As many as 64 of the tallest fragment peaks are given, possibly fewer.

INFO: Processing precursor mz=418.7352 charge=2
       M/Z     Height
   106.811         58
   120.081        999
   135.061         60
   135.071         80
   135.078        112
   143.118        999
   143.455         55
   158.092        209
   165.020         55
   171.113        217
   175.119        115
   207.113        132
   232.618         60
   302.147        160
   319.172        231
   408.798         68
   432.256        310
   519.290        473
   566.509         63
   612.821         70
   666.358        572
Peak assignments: 175.119 (y1), 319.172 (y3), 432.256 (y4), 519.290 (y5), 666.358 (y6), 171.113 (b2), 158.092 (y1-17), 302.147 (y3-17), 143.118 (a2), 120.081 (immonium F)
Best match: AVFSISGR
Probability: 99%
Alternative assignments: -
Mods: none; Calculated mass: 835.4552 Da; Share of listed intensity explained: 84%; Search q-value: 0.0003; From protein: Protein-glutamine gamma-glutamyltransferase E (Tgm3, Q08189); Residues: 72-79; Species: Mus musculus; Order not shown by the fragments: A1-V2, S6-G7

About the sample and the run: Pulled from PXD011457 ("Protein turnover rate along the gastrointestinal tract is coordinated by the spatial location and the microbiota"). The sample analysed here came from Mus musculus. Recorded for this sample: treatment: germ-free. Digestion protease: trypsin. Precursor fragmentation: HCD.